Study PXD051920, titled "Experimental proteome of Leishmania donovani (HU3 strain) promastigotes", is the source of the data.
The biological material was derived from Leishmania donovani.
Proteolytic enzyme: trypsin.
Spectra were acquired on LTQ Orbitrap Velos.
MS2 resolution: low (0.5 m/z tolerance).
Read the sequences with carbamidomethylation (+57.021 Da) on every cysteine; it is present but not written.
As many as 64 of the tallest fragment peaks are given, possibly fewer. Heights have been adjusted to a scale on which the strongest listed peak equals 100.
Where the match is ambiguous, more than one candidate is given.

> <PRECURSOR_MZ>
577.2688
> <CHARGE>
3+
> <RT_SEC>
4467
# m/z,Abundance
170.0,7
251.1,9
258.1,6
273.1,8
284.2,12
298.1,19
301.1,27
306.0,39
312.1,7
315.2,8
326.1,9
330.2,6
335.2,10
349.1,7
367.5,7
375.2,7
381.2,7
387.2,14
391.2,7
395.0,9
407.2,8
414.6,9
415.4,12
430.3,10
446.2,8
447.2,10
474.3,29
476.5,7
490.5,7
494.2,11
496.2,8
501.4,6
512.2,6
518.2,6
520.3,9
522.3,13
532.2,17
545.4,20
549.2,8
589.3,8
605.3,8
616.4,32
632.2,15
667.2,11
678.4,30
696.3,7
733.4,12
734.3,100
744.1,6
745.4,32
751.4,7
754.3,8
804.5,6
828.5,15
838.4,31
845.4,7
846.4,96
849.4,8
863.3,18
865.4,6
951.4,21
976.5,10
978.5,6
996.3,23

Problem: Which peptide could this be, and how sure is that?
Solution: YHNDHSLEPDFVEK
Probability correct: 0.99

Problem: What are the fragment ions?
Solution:
- 375.2: y3
- 522.3: y4
- 734.3: y6
- 863.3: y7
- 976.5: y8
- 532.2: y9^2
- 301.1: b2
- 667.2: b5
- 754.3: b6
- 996.3: b8
- 678.4: b11^2
- 258.1: y2-H2O
- 512.2: b4-H2O
- 273.1: a2
- 387.2: a3

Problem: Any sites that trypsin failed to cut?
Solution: Zero missed sites.

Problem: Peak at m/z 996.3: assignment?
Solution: The peak at m/z 996.3 is the ion b8, which here means the first 8 residues (YHNDHSLE), charge 1+.

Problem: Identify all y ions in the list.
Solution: y3, y4, y6, y7, y8 and y9.

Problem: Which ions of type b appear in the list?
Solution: b2, b5, b6, b8 and b11.